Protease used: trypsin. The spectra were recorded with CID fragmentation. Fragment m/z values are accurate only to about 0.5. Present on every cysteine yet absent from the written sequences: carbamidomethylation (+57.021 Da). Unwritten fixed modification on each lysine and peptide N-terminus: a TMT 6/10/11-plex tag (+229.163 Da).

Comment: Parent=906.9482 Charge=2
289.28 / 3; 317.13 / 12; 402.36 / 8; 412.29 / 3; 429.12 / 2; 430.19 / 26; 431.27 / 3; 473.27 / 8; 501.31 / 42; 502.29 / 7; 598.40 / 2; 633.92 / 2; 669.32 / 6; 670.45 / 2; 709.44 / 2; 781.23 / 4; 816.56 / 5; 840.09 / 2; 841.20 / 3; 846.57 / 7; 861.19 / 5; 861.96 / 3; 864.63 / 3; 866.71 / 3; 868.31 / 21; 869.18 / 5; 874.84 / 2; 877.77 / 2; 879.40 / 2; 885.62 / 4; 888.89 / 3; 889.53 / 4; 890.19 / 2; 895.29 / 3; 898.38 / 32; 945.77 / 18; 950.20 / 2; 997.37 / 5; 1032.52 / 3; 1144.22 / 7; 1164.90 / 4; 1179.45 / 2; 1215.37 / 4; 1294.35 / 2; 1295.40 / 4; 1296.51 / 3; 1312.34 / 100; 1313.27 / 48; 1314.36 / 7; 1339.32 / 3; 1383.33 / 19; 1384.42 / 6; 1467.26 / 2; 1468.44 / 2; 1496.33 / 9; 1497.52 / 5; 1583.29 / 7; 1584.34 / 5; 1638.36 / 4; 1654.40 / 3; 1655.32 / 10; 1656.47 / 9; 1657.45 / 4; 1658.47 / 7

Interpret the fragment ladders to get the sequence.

With m/z 906.9482 and charge 2+, the precursor has a neutral mass of 1811.882 Da.

From a start of water plus a proton (19.018), the y ions read from the C-terminal end:
y 781.23: +762.21 = residues left unassigned
y 868.31: +87.08 = S
y 997.37: +129.06 = E
y 1215.37: +218.00 = a gap that could be A + F, or A + M(+15.99), or M + S
y 1312.34: +96.97 = P
y 1383.33: +70.99 = A
y 1496.33: +113.00 = L/I
Subtracting the last y ion from MH+: 316.56 = S with the terminal +229.16

b ladder, read from the N-terminal end, beginning with a proton (1.007):
b1 317.13: +316.12 = S with the terminal +229.16
b2 430.19: +113.06 = L/I
b3 501.31: +71.12 = A
b4 598.40: +97.09 = P
b5 669.32: +70.92 = A
b6 816.56: +147.24 = F
b7 945.77: +129.21 = E
b8 1032.52: +86.75 = S
b9 1179.45: +146.93 = F
Going from the last b ion to the whole peptide (MH+ minus water): 615.43 = residues left unassigned

Together the steps give SLAPAFESF{615.43}, with each open stretch written as its mass. Each L may be isoleucine.

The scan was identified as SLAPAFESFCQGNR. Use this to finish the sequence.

Gap 615.43 -> C(cam)QGNR (615.255)
Peptide mass: 1811.883 Da (calculated).

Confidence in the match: firm, 99%
Ions assigned: y6 at 781.23, y7 at 868.31, y8 at 997.37, y10 at 1215.37, y11 at 1312.34, y12 at 1383.33, y13 at 1496.33, b1 at 317.13, b2 at 430.19, b3 at 501.31, b4 at 598.40, b5 at 669.32, b6 at 816.56, b7 at 945.77, b8 at 1032.52, b9 at 1179.45, y11-H2O at 1294.35, y11-NH3 at 1295.40, b2-H2O at 412.29, a2 at 402.36, a3 at 473.27, b2 iso1 at 431.27, b3 iso1 at 502.29, b5 iso1 at 670.45, y7 iso1 at 869.18, y11-NH3 iso1 at 1296.51, y11 iso1 at 1313.27, y12 iso1 at 1384.42, y13 iso1 at 1497.52